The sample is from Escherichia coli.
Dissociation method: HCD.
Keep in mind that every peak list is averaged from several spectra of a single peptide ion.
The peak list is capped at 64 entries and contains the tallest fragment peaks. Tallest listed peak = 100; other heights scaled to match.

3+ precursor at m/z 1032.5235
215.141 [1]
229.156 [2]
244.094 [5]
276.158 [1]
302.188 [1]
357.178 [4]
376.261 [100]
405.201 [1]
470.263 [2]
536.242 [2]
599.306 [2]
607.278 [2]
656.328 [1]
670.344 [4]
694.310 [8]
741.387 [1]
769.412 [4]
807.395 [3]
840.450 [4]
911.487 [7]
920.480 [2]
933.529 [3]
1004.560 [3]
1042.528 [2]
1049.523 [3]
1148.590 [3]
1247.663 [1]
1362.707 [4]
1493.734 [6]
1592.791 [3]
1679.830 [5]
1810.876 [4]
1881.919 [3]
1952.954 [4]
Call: ITKDQIIEAVAAM[Oxidation]SVM[Oxidation]DVVELISAMEEK
Probability correct: 90%
Modified residues: oxidation on M13 and oxidation on M16
Molecular formula: C132H227N31O47S3
Share of listed intensity explained: 16%
Cleavages seen: 12 of 27
Protein: Large ribosomal subunit protein bL12 (rplL, P0A7K2)
Protein's organism: Escherichia coli
Peak identities:
215.14: b_2
276.16: y_2
405.20: y_3
536.24: y_4
607.28: y_5
694.31: y_6
807.40: y_7
920.48: y_8
1049.52: y_9
1148.59: y_10
1247.66: y_11
1362.71: y_12